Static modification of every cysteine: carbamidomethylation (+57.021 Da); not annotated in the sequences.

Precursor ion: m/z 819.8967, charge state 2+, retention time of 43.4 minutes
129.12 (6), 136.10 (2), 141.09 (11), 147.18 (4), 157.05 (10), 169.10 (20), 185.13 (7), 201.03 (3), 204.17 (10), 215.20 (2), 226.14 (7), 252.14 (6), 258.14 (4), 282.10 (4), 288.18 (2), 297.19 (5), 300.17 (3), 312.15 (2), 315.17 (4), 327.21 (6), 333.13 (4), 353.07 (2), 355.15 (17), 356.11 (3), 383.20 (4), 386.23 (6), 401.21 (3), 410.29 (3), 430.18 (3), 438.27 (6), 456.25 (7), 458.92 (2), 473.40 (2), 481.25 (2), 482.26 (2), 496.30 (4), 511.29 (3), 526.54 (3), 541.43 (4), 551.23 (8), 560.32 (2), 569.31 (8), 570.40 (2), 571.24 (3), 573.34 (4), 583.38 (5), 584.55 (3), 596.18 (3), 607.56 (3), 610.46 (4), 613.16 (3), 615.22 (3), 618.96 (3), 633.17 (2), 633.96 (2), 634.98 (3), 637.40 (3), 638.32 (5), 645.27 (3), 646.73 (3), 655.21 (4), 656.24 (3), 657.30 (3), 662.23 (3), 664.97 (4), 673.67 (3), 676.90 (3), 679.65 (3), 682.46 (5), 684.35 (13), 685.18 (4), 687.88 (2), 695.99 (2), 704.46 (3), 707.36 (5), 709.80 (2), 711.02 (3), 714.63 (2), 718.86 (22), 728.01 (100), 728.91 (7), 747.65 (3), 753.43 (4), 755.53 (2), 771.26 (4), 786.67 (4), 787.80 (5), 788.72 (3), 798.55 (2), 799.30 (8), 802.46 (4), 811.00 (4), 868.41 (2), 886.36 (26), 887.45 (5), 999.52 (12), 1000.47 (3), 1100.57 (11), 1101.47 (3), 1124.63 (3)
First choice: ALPAGETISDTSYEGK
Assignment confidence: likely, 65%
Not ruled out: ALPAGETLSDTSYEGK, long shot, 30%
These differ only by I and L, which have the same mass.
Observed mass: 1637.779 Da
Ion assignments for the leading candidate:
y1-H2O: 129.12
imm Y: 136.10
y1: 147.18
a2: 157.05
b2: 185.13
y2: 204.17
y3-H2O: 315.17
y3: 333.13
b5: 410.29
y4: 496.30
a6: 511.29
y10++: 551.23
y5: 583.38
y6: 684.35
y6 iso1: 685.18
y14-H2O++: 718.86
y14++: 728.01
b8: 753.43
y7: 799.30
y8-H2O: 868.41
y8: 886.36
y8 iso1: 887.45
y9: 999.52
y9 iso1: 1000.47
y10: 1100.57
y10 iso1: 1101.47

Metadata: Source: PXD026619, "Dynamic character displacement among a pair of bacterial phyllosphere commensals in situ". Species listed for the study: Rhizobium sp. Leaf68 and Sphingomonas sp. Leaf257. The protein sample was treated with trypsin for digestion. Recorded with HCD fragmentation (instrument: Orbitrap Fusion). Low-resolution MS/MS; allow 0.5 m/z on fragment masses.